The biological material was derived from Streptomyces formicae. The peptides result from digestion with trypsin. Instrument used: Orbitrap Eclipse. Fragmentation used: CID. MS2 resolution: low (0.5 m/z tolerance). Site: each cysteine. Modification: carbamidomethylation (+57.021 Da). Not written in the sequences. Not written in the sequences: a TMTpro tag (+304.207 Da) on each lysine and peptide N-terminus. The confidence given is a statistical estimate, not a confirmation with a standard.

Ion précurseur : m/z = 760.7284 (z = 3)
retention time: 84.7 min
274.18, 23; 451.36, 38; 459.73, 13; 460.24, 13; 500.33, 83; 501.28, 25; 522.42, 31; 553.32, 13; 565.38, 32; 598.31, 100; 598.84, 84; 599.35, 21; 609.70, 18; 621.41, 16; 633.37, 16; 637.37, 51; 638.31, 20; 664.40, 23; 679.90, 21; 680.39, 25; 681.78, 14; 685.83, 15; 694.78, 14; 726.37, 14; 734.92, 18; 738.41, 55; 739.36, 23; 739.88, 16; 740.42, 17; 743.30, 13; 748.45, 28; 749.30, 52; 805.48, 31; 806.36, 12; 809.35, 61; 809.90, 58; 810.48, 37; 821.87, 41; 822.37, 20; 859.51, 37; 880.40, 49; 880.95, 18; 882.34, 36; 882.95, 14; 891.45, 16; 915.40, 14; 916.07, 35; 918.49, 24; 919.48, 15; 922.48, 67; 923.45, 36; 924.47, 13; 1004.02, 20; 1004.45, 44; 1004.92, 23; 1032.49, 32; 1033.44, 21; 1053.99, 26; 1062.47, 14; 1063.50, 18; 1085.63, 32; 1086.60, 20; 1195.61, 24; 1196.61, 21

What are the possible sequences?
AWADGLNYYLATHPEVR - very strong

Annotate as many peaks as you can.
274.18,y2+
500.33,y4+
501.28,y4+ isotope
598.31,b8++
633.37,b3+
637.37,y5+
638.31,y5+ isotope
679.90,b9++
681.78,y11++
738.41,y6+
739.36,y6+ isotope
748.45,b4+
805.48,b5+
806.36,b5+ isotope
809.35,y7+
822.37,b12++
891.45,b13++
918.49,b6+
919.48,b6+ isotope
922.48,y8+
923.45,y8+ isotope
1004.45,b15++
1032.49,b7+
1033.44,b7+ isotope
1085.63,y9+
1086.60,y9+ isotope
1195.61,b8+
1196.61,b8+ isotope

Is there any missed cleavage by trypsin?
None present.

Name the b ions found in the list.
b3, b4, b5, b6, b7, b8, b9, b12, b13 and b15.

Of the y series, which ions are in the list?
y2, y4, y5, y6, y7, y8, y9 and y11.